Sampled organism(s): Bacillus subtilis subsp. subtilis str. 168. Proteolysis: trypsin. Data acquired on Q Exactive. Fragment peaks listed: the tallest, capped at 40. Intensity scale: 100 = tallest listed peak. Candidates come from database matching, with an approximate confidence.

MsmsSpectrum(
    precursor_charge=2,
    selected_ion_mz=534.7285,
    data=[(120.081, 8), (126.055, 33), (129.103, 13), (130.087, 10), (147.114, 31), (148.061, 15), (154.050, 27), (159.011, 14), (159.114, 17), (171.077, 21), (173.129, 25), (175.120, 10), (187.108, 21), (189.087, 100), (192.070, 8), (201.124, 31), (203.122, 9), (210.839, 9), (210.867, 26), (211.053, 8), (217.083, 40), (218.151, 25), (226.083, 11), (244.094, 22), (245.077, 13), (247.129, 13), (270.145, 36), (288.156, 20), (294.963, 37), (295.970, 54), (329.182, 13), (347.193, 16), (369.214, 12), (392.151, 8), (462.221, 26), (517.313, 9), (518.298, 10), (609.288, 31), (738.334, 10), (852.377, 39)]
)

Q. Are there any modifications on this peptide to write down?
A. No reportable modification.

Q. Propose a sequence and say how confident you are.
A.
1) SENEFDEAK (confidence 0.99)

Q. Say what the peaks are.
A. {"189.087": "a2", "217.083": "b2", "852.377": "y7", "201.124": "y2-NH3", "147.114": "y1", "609.288": "y5", "462.221": "y4", "218.151": "y2", "244.094": "int(EN)", "347.193": "y3", "329.182": "y3-H2O", "245.077": "int(DE)", "129.103": "y1-H2O", "226.083": "int(EN-H2O)", "130.087": "y1-NH3", "738.334": "y6", "120.081": "immonium F"}

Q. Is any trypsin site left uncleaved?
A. None were missed.

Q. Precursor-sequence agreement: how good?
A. Compared with the calculated m/z (534.7276), the error amounts to +1.6 ppm.

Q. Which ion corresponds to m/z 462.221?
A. The ion y4 gives the peak at m/z 462.221; it corresponds to the last 4 residues (DEAK), charge 1+.

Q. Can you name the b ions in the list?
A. b2.